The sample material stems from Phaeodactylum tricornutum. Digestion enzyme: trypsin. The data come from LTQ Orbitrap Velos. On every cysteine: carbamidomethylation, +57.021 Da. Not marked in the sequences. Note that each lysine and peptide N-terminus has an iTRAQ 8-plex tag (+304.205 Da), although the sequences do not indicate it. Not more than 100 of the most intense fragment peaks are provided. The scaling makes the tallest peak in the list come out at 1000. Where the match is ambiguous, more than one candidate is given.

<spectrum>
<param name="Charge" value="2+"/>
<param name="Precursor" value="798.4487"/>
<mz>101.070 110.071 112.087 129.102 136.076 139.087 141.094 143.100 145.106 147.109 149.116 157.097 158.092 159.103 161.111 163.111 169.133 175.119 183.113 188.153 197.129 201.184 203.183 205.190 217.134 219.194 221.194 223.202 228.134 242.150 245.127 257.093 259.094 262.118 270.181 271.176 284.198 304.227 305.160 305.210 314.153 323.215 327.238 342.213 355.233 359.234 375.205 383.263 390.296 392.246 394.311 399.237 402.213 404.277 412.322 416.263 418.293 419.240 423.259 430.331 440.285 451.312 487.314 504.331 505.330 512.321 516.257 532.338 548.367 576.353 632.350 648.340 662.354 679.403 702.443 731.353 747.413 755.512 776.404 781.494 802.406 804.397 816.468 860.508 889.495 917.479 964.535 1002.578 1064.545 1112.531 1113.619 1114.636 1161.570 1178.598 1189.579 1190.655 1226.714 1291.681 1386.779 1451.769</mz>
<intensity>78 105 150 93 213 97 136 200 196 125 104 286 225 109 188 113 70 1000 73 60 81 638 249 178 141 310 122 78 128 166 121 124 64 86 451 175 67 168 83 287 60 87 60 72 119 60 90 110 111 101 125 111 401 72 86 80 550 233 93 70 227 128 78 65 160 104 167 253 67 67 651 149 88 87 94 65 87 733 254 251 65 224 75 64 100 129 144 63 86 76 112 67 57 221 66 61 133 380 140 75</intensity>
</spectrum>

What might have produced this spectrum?
LNFIGDVNPFR
P(correct): 99%

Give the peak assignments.
y1 = 175.119; y3 = 419.240; y5 = 632.350; y7 = 804.397; y8 = 917.479; y9 = 1064.545; y10 = 1178.598; b1 = 418.293; b2 = 532.338; b3 = 679.403; b6 = 964.535; y1-NH3 = 158.092; y2-NH3 = 305.160; y3-NH3 = 402.213; y4-NH3 = 516.257; y10-NH3 = 1161.570; a1 = 390.296; R-NH3 immonium = 112.087; cleaved tag = 305.210

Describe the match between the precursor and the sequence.
Referenced to the computed m/z of 798.4460, the error is +3.4 ppm.